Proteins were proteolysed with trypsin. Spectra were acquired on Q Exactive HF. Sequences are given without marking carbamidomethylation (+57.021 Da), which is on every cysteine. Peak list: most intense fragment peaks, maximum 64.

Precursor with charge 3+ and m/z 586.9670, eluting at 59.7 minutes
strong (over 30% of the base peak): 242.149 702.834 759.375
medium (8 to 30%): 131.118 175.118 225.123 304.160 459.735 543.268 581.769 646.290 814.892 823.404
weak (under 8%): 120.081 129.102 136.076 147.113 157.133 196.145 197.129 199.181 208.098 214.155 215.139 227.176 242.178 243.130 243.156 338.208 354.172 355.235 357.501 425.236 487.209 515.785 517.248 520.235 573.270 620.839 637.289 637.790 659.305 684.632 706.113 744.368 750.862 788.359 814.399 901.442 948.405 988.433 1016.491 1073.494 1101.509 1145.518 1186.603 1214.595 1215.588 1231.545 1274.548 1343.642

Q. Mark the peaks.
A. {"y1 +R": 175.12, "y2 +E": 304.16, "y4 +SE": 520.24, "y7^2 +LER": 459.74, "y8^2 +D": 517.25, "y9^2 +E": 581.77, "y10^2 +E": 646.29, "y11^2 +L": 702.83, "y12^2 +L": 759.38, "y13^2 +Q": 823.40, "b2 +IQ": 242.15, "b3 +L": 355.24, "y3-18^2": 208.10, "y5-17": 659.31, "y6-17": 788.36, "y7-17": 901.44, "y10-17": 1274.55, "y10-18^2": 637.29, "y12-17^2": 750.86, "y13-18^2": 814.40, "y13-17^2": 814.89, "b2-17": 225.12, "b3-17": 338.21, "a2": 214.16, "LL-28 internal": 199.18, "LL internal": 227.18, "y10-18^2+i": 637.79}

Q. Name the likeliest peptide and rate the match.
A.
  IQLLEEDLERSEER, 99%

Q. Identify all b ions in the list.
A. b2 and b3.

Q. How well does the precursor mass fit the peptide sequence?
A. Theoretical m/z 586.9671; mass error -0.2 ppm.

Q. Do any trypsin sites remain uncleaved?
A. The number of missed sites is 1: after R10.